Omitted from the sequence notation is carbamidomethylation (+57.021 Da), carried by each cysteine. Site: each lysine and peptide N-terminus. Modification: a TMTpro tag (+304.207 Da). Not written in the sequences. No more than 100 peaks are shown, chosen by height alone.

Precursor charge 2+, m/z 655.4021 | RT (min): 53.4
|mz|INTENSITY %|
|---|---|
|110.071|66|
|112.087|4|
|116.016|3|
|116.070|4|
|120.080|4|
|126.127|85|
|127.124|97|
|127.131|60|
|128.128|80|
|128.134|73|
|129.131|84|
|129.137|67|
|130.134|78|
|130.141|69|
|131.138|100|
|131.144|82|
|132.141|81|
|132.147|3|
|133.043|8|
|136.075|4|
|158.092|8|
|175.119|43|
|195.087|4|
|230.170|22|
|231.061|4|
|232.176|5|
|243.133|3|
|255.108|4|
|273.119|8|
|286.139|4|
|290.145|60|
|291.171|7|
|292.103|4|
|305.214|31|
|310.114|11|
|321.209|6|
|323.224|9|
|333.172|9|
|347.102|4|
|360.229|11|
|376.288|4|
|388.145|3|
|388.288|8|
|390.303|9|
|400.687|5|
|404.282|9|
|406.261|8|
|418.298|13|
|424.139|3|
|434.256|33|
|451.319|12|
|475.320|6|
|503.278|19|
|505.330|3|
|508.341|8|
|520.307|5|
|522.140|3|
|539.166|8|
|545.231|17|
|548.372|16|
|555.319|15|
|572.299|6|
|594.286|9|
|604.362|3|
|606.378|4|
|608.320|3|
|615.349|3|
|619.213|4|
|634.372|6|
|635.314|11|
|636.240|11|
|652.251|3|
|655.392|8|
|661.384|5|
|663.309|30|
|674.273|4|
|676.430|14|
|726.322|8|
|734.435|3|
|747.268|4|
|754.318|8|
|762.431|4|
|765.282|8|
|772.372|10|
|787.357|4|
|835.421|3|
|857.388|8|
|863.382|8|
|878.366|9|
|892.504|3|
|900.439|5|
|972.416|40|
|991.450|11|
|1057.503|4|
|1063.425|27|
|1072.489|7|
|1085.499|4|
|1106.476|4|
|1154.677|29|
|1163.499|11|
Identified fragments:
y1 +K	451.319
y2 +G	508.341
y4 +PA	676.430
y6 +SE	892.504
b1 +I	418.298
b2 +S	505.330
b3 +E	634.372
a1	390.303
a3	606.378
intact tag	305.214
tag reporter	126.127
tag reporter	127.124
tag reporter	127.131
tag reporter	128.128
tag reporter	128.134
tag reporter	129.131
tag reporter	129.137
tag reporter	130.134
tag reporter	130.141
tag reporter	131.138
tag reporter	131.144
tag reporter	132.141
tag reporter	132.147
Peptide matches: {"ISEPAGK": "90%"}
Mods: only the fixed ones; Molecular formula: C46[13C]14H102N10[15N]4O17; Theoretical neutral mass: 1308.7898 Da; Intensity explained: 57%; Bonds covered: 5 of 6; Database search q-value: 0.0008; Protein match: Bromodomain PHD finger transcription factor (Bptf, A2A654); Residues: 1321-1327; Taxon: Mus musculus; Measured neutral mass: 1308.790 Da; Order not shown by the fragments: P4-A5

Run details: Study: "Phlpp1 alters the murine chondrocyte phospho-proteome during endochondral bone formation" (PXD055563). Taxonomy: Mus musculus. The sample: material: chondrocytes; extract: total protein (unenriched); fraction: 05. Protease for the digest: trypsin. For these measurements the instrument was Orbitrap Fusion Lumos.